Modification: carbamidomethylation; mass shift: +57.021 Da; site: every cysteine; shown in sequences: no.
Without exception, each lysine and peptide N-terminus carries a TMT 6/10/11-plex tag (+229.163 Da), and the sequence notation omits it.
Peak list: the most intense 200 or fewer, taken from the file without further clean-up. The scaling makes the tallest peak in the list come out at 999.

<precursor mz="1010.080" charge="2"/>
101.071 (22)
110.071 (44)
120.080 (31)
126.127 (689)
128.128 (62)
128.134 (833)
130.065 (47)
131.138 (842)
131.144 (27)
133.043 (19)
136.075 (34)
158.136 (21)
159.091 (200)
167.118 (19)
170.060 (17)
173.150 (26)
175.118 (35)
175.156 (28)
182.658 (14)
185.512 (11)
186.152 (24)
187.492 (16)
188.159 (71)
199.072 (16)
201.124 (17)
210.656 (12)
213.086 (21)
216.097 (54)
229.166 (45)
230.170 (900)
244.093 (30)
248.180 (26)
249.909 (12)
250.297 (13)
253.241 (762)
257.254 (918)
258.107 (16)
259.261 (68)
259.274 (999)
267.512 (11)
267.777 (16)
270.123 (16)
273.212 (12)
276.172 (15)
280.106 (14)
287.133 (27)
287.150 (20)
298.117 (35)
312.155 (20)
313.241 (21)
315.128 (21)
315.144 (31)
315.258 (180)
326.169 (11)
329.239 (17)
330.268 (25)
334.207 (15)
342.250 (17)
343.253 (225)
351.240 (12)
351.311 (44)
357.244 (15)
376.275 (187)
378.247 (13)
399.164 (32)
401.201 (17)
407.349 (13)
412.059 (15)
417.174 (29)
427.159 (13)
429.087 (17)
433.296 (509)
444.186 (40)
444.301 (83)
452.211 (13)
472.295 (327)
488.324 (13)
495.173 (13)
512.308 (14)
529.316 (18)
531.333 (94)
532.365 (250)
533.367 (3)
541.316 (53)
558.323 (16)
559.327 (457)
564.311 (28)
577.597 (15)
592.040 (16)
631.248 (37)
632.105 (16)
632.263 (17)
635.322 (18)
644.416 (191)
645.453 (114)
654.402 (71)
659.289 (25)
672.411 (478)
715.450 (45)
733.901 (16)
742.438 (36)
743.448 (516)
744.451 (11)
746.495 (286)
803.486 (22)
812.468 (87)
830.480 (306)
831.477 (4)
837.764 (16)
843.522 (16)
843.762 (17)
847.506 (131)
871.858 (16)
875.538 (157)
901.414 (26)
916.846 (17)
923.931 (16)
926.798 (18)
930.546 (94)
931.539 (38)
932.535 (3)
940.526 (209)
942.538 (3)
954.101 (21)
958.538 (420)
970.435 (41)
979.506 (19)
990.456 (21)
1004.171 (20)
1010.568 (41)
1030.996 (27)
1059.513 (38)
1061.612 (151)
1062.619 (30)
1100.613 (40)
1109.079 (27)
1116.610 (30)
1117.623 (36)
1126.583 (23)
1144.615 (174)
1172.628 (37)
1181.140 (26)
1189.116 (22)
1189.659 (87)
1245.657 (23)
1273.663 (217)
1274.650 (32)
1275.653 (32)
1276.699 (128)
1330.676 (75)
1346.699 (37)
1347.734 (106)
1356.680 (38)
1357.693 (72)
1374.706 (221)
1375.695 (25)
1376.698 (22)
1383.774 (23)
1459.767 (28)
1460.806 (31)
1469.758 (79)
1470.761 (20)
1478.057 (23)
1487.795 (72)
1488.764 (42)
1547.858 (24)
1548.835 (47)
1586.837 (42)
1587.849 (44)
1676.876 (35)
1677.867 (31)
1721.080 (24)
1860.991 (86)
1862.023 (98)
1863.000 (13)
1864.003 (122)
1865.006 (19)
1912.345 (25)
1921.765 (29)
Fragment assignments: 376.28 y1+ +K, 433.30 y2+ +G, 532.37 y3+ +V, 645.45 y4+ +L, 746.50 y5+ +T, 875.54 y6+ +E, 1061.61 y7+ +W, 1276.70 y9+ +SQ, 1347.73 y10+ +A, 1547.86 y12+ +SL, 343.25 b1+ +L, 472.30 b2+ +E, 559.33 b3+ +S, 672.41 b4+ +L, 743.45 b5+ +A, 830.48 b6+ +S, 958.54 b7+ +Q, 1144.62 b8+ +W, 1273.66 b9+ +E, 1374.71 b10+ +T, 1487.80 b11+ +L, 541.32 b3-H2O+, 654.40 b4-H2O+, 812.47 b6-H2O+, 940.53 b7-H2O+, 315.26 a1+, 444.30 a2+, 531.33 a3+, 644.42 a4+, 715.45 a5+, 930.55 a7+, 1245.66 a9+, 201.12 SL internal, 216.10 SQ internal, 287.13 ASQ internal, 287.15 QW-CO internal, 315.14 QW internal, 399.16 WET-H2O internal, 401.20 ESLA internal, 417.17 WET internal, 444.19 QWE internal, 101.07 Imm-Q, 159.09 Imm-W, 230.17 intact tag, 126.13 tag reporter, 128.13 tag reporter, 128.13 tag reporter, 131.14 tag reporter, 131.14 tag reporter, 533.37 y3+ iso1, 744.45 b5+ iso1, 831.48 b6+ iso1, 1062.62 y7+ iso1
Top candidate: LESLASQWETLVGK (prob. 0.99)
Formula: C86[13C]8H153N19[15N]2O27
Share of listed intensity explained: 62%
Bonds covered: 13 of 13
From protein: Spectrin alpha (MGAL_10B045158, A0A8B6D810)
Position in protein: 1590-1603
Taxon: Mytilus galloprovincialis
Stretches of unproven order: none

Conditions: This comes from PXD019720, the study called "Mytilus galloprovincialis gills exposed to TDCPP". The biological material was derived from Mytilus galloprovincialis. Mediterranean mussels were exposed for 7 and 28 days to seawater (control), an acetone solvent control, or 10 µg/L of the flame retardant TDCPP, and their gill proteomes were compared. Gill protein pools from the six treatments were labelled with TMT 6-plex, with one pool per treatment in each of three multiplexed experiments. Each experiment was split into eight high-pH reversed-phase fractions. Digestion protease: trypsin. What were the spectra measured on? LTQ Orbitrap Elite.